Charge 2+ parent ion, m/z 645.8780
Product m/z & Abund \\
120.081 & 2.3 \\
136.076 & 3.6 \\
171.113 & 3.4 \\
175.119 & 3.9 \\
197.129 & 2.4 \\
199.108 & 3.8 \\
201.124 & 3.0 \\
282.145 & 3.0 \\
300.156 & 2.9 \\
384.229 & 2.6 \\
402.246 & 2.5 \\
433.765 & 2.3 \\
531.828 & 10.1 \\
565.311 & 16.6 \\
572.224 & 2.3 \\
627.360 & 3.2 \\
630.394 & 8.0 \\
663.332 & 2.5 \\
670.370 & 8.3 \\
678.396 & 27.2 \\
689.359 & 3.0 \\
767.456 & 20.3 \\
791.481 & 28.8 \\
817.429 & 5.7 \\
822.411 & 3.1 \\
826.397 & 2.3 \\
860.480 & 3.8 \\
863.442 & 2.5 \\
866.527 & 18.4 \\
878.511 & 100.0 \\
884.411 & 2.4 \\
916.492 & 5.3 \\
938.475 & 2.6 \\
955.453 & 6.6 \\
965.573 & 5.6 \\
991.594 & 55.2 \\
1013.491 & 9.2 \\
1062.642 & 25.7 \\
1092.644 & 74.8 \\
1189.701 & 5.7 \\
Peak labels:
Y immonium 136.076
a2 171.113
y1 175.119
b2 199.108
int(LS) 201.124
b3-H2O 282.145
b3 300.156
y3 402.246
y4 565.311
y5 678.396
y6 791.481
y7 878.511
y8 991.594
y9 1092.644
y10 1189.701
Possible sequences: {"TPTLSLLYVQR": "very strong"}
Modifications: none
Elemental formula: C59H99N15O17
Monoisotopic mass: 1289.7343 Da
Error: +5.5 ppm
Share of listed intensity explained: 68%
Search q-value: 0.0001
Observed mass: 1289.741 Da

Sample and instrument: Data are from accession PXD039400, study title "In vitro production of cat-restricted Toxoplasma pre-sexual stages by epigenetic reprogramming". The study's record names Homo sapiens and Toxoplasma gondii RH. Sample conditions: strain: RH AP2XII-1 mAID / AP2XI-2 mAID; material: infected human foreskin fibroblast cells; genotype: AP2XII-1 and AP2XI-2 conditional double knockdown (auxin-inducible degron); treatment: indole-3-acetic acid (AP2 depletion); time: 48 h; medium: DMEM with 10% fetal bovine serum. The protein sample was treated with trypsin for digestion. The instrument used was Q Exactive HF.